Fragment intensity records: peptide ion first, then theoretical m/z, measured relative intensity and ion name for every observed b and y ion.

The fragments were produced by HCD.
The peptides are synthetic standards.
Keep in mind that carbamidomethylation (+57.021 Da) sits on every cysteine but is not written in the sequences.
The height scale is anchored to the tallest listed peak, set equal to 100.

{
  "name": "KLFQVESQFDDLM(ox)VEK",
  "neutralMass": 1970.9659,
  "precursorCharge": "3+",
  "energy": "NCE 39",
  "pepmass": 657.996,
  "mass": [147.1128,242.1863,259.1603,276.1554,375.2238,389.2547,517.3133,522.2592,616.3817,635.3433,745.4243,750.3702,832.4564,865.3972,960.5149,1012.4656,1337.6372],
  "int": [75,24,8,37,93,27,66,69,100,58,63,49,24,85,24,42,7],
  "annotation": ["y1","b2","b4^2+","y2","y3","b3","b4","y4","b5","y5","b6","y6","b7","y7","b8","y8","b11"]
}

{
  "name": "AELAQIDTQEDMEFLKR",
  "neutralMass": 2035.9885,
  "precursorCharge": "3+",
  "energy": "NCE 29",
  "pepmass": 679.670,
  "mass": [175.1190,201.0870,303.2139,314.1711,385.2082,416.2980,513.2667,563.3664,598.2924,648.8163,692.4090,706.3297,762.8718,823.4495,826.9011,862.4196,918.9617,938.4764,970.4840,983.4830,1067.5190,1195.5776,1296.6252,1411.6522,1524.7363],
  "int": [28,100,9,44,9,9,3,16,3,38,9,53,78,12,47,91,66,31,6,38,31,19,16,25,9],
  "annotation": ["y1","b2","y2","b3","b4","y3","b5","y4","y9^2+","y10^2+","y5","y11^2+","y12^2+","y6","y13^2+","y14^2+","y15^2+","y7","b9","y16^2+","y8","y9","y10","y11","y12"]
}

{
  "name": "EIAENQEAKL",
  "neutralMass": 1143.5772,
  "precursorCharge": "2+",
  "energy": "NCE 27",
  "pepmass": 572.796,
  "mass": [132.1019,243.1339,260.1969,331.2340,443.2137,451.7325,460.2766,588.3351,702.3781,831.4207,902.4578],
  "int": [7,20,26,9,14,11,9,11,38,33,100],
  "annotation": ["y1","b2","y2","y3","b4","y8^2+","y4","y5","y6","y7","y8"]
}

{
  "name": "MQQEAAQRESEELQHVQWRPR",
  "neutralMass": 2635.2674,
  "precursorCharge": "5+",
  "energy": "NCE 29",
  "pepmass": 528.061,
  "mass": [175.1190,260.1064,272.1717,326.8509,371.7090,388.1649,407.2318,421.2432,450.2459,489.7727,517.2075,522.2708,553.8019,610.3440,617.3187,644.7830,660.0049,674.8653,683.6840,707.3630,709.3043,739.3866,742.4107,750.3772,782.9026,793.0634,841.4791,847.4239],
  "int": [4,61,5,11,7,9,12,25,9,84,5,11,63,37,23,4,47,30,75,100,9,12,5,60,9,7,2,7],
  "annotation": ["y1","b2","y2","y7^3+","y5^2+","b3","y9^3+","y6^2+","y10^3+","y7^2+","b4","y12^3+","y8^2+","y9^2+","y14^3+","b11^2+","y15^3+","y10^2+","y16^3+","y17^3+","b12^2+","y11^2+","y5","y18^3+","y12^2+","y19^3+","y6","y13^2+"]
}